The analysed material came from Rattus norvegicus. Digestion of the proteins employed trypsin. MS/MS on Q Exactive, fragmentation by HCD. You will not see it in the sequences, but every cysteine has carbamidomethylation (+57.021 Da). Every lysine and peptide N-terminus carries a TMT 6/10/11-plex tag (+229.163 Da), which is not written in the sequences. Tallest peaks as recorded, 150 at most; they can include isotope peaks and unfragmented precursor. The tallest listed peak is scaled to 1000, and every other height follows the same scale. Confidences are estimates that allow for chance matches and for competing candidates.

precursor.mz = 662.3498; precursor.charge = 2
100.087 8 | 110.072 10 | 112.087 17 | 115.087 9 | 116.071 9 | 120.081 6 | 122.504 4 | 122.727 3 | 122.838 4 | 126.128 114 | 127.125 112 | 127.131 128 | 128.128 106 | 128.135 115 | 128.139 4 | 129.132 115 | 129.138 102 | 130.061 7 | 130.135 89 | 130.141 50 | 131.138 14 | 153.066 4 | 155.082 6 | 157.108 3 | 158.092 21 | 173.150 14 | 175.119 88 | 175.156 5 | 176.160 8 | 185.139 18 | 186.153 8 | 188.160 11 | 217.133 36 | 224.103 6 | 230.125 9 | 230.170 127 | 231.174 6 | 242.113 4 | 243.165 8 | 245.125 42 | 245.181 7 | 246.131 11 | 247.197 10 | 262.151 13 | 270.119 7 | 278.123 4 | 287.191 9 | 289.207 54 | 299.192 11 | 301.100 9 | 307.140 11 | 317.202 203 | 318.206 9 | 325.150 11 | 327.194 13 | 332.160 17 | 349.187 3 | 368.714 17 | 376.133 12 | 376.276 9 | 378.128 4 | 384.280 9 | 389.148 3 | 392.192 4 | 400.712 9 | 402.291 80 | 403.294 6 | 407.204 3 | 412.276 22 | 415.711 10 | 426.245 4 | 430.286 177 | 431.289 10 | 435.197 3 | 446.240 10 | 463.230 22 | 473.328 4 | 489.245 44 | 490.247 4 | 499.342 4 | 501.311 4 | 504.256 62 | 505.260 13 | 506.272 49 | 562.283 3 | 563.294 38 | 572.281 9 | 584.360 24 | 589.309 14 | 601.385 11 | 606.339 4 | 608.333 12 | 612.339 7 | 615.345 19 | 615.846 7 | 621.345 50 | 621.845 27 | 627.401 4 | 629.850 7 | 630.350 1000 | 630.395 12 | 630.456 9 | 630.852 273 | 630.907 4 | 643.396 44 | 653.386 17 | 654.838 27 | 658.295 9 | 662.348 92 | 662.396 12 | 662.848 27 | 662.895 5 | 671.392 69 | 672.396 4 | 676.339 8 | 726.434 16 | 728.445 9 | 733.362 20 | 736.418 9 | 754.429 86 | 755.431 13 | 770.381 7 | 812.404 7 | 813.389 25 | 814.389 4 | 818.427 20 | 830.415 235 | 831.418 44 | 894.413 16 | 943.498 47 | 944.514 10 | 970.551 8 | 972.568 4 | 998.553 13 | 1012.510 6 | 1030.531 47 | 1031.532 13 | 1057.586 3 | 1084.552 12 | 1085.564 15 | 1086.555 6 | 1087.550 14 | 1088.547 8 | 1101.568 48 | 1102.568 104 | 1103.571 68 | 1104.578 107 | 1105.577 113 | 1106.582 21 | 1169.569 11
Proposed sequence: SLPGSM(ox)PFSR, near certain, 99%
PTMs: oxidation on M6
Formula: C55[13C]4H95N14[15N]O17S
Calculated monoisotopic mass: 1322.6856 Da
Precursor error: -0.4 ppm
Share of listed intensity explained: 75%
Protein: Galectin-5 (Lgals5, P47967)
Residues: 83-92
Protein's organism: Rattus norvegicus
Explained peaks:
m/z 175.119: y1
m/z 262.151: y2
m/z 506.272: y4
m/z 894.413: y8
m/z 504.256: y9^2
m/z 317.202: b1
m/z 430.286: b2
m/z 584.360: b4
m/z 671.392: b5
m/z 818.427: b6
m/z 157.108: y1-H2O
m/z 158.092: y1-NH3
m/z 245.125: y2-NH3
m/z 392.192: y3-NH3
m/z 489.245: y4-NH3
m/z 589.309: y5-CH4SO
m/z 676.339: y6-CH4SO
m/z 733.362: y7-CH4SO
m/z 830.415: y8-CH4SO
m/z 943.498: y9-CH4SO
m/z 412.276: b2-H2O
m/z 653.386: b5-H2O
m/z 754.429: b6-CH4SO
m/z 998.553: b8-CH4SO
m/z 289.207: a1
m/z 402.291: a2
m/z 499.342: a3
m/z 643.396: a5
m/z 630.350: prec-CH4SO^2
m/z 662.348: prec^2
m/z 224.103: PGS-H2O internal
m/z 242.113: PGS internal
m/z 332.160: PFS internal
m/z 389.148: PGSM(ox) internal
m/z 112.087: immonium R-NH3
m/z 120.081: immonium F
m/z 230.170: tag ion
m/z 126.128: tag reporter
m/z 127.125: tag reporter
m/z 127.131: tag reporter
m/z 128.128: tag reporter
m/z 128.135: tag reporter
m/z 128.139: tag reporter
m/z 129.132: tag reporter
m/z 129.138: tag reporter
m/z 130.135: tag reporter
m/z 130.141: tag reporter
m/z 131.138: tag reporter
m/z 231.174: tag ion 13C
m/z 318.206: b1 13C
m/z 403.294: a2 13C
m/z 431.289: b2 13C
m/z 490.247: y4-NH3 13C
m/z 630.852: prec-CH4SO^2 13C
m/z 662.848: prec^2 13C
m/z 672.396: b5 13C
m/z 755.431: b6-CH4SO 13C
m/z 831.418: y8-CH4SO 13C